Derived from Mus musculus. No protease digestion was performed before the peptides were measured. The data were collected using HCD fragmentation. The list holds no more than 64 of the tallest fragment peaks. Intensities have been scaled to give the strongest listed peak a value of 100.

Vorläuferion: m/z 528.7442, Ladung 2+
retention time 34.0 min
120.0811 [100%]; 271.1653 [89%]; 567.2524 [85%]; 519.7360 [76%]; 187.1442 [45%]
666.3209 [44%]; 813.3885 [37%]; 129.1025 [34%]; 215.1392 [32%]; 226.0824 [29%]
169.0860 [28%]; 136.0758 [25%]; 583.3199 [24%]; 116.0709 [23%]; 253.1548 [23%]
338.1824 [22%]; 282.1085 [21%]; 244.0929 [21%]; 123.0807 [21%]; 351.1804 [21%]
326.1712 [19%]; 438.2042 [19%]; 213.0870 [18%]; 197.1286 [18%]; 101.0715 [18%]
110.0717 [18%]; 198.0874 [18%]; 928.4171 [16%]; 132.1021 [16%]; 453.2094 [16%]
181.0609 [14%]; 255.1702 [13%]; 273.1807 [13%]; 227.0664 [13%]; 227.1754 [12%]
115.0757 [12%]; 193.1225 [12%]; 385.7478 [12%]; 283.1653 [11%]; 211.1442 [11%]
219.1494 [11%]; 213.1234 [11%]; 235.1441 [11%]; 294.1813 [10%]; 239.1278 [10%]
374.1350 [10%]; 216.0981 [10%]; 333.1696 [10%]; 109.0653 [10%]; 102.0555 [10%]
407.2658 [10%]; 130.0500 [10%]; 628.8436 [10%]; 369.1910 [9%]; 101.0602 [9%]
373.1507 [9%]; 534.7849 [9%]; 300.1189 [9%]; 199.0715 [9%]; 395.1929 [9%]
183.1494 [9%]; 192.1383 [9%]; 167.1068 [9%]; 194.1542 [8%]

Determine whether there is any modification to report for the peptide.
No.

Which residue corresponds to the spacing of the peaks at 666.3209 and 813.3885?
Delta = 147.0676; match: phenylalanine (F) (residue mass 147.0684).

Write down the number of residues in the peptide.
Length: 8 residues.

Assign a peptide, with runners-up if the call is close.
QDFVNDRY - 99%

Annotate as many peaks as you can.
| m/z | ion |
|---|---|
| 120.0811 | imm(F) |
| 567.2524 | y4 |
| 519.7360 | precursor-H2O^2 |
| 666.3209 | y5 |
| 813.3885 | y6 |
| 226.0824 | b2-H2O |
| 136.0758 | imm(Y) |
| 338.1824 | y2 |
| 244.0929 | b2 |
| 438.2042 | b7^2 |
| 101.0715 | a1 |
| 928.4171 | y7 |
| 453.2094 | y3 |
| 227.0664 | b2-NH3 |
| 374.1350 | b3-NH3 |
| 216.0981 | a2 |
| 373.1507 | b3-H2O |